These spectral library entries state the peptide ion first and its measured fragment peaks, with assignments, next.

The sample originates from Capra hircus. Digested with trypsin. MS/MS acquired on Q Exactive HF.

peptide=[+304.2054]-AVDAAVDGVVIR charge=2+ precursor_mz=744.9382
141.104 11.22;
145.101 9.43;
147.108 20.15;
163.111 6.78;
165.118 9.17;
175.119 41.76 y1;
177.096 7.65;
178.094 7.77;
199.108 6.34;
201.183 36.97;
203.184 16.49;
213.087 8.96;
219.193 16.69;
227.102 8.18;
256.166 7.00 internal GVV;
271.177 9.55 y2-NH3;
296.124 8.22;
304.227 9.59;
305.210 11.86 cleaved tag;
314.134 8.70;
376.248 50.06 b1;
475.317 9.21 b2;
529.363 16.19;
543.361 100.00 y5;
590.342 19.39 b3;
620.378 9.01;
622.373 9.11;
658.391 7.79 y6;
661.380 11.17 b4;
732.419 13.86 b5;
828.492 9.50 y8;
899.532 44.92 y9;
946.522 7.46 b7;
1003.537 9.42 b8;
1014.559 20.38 y10;
1056.544 6.40;
1113.628 20.45 y11;
1184.664 50.57;
1270.691 9.08;
1348.771 12.87
How sure: 99%

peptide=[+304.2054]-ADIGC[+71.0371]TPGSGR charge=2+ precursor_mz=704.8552
112.087 8.77 imm. R-NH3;
155.081 5.82 internal PG;
158.093 7.65 y1-NH3;
175.119 16.79 y1;
201.181 7.09;
203.183 7.55;
227.430 8.87;
242.113 4.97 internal PGS;
305.211 10.39 cleaved tag;
316.164 5.89;
348.251 4.55 a1;
351.184 6.43;
376.250 8.31 b1;
379.888 4.45;
411.561 4.29;
413.213 13.94;
439.195 5.32;
456.218 24.02 y5-NH3;
473.245 35.00 y5;
491.272 47.39 b2;
604.358 5.59 b3;
661.374 12.29 b4;
730.403 6.24;
805.363 8.48 y8;
807.434 8.55 a5;
835.422 9.61 b5;
874.422 11.27;
918.447 92.51 y9;
936.479 7.43 b6;
1033.479 13.47 y10;
1094.513 5.54;
1104.540 12.08;
1218.580 7.39;
1224.567 9.04;
1244.594 11.40;
1250.616 10.67;
1260.597 9.73;
1262.605 64.33;
1266.626 16.31;
1268.623 100.00
How sure: 90%